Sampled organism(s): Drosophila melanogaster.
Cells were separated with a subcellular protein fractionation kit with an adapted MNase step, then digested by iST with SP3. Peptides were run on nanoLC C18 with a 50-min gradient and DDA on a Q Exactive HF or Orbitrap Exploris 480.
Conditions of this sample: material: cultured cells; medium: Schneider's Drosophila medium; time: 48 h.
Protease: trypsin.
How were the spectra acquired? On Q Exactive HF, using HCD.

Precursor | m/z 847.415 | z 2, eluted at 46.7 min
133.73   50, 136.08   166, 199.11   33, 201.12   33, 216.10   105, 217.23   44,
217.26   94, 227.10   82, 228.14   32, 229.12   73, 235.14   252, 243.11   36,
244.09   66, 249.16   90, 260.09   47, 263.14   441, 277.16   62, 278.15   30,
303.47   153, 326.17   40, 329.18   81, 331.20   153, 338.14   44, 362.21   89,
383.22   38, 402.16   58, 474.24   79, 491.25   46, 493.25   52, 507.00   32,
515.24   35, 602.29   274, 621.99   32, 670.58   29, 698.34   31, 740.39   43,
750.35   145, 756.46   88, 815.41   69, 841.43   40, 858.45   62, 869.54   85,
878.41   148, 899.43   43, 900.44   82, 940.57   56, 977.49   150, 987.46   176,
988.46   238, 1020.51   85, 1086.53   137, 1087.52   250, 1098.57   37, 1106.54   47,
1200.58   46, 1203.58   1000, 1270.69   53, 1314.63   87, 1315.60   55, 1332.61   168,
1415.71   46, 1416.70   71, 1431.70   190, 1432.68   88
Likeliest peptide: YVVEPEVQFEANGGR (99%)
PTMs: none | Calculated mass: 1692.8107 Da | Explained intensity: 54% | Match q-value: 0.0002 | Protein match: UDP-glucose:glycoprotein glucosyltransferase (Uggt, Q09332) | Taxon: Drosophila melanogaster
Ions assigned: y5 at 474.24; y7 at 750.35; y8 at 878.41; y9 at 977.49; y10 at 1106.54; y11 at 1203.58; y11 2+ at 602.29; y12 at 1332.61; y13 at 1431.70; b2 at 263.14; b3 at 362.21; b4 at 491.25; y12-H2O at 1314.63; y12-NH3 at 1315.60; a2 at 235.14; internal EP-CO at 199.11; internal VE-CO at 201.12; internal EP at 227.10; internal VQ at 228.14; internal VE at 229.12; internal ANG at 243.11; internal VEP at 326.17; imm(Y) at 136.08